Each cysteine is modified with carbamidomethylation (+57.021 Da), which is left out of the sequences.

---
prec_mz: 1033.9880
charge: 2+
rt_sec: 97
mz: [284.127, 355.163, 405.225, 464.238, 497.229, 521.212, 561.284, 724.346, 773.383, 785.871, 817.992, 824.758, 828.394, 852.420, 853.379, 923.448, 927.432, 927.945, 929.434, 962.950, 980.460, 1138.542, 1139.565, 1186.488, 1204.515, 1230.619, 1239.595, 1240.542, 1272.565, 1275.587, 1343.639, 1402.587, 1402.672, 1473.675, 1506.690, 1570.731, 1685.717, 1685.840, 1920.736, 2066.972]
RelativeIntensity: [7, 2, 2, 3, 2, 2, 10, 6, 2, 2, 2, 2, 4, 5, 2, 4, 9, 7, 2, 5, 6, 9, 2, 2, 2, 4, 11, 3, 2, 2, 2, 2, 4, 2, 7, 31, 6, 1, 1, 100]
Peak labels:
464.238 → y4
561.284 → y5 +P
724.346 → y6 +Y
852.420 → y8 +GA
923.448 → y9 +A
980.460 → y10 +G
1138.542 → y12 +GT
1239.595 → y13 +T
1402.672 → y14 +Y
1473.675 → y15 +A
1570.731 → y16 +P
785.871 → y16++
927.432 → y19++ +PAD
962.950 → y20++ +A
497.229 → b6
828.394 → b9 +PAY
929.434 → b10 +T
1272.565 → b15
1343.639 → b16 +A
1506.690 → b17 +Y
2066.972 → precursor
355.163 → APAD internal
Candidate peptides:
#1 AAAPADPAYTGTGAGAYPTTDK (0.99)
PTMs: none; Molecular formula: C90H135N23O33; Monoisotopic mass: 2065.9593 Da; Matched intensity: 80%; Backbone bonds with an ion: 14 of 21; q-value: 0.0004; Neutral mass: 2065.961 Da; Cleavage: one end was not made by the enzyme; Residues the ladder does not order: P4-D6, G11-T12, T19-K22

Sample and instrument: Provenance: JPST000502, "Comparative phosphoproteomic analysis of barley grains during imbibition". Sample conditions: organism: Hordeum vulgare; strain: Golden Promise; material: embryo; extract: phosphopeptide enrichment (HAMMOC, titania). Digestion: trypsin. Acquisition was done on TripleTOF 5600.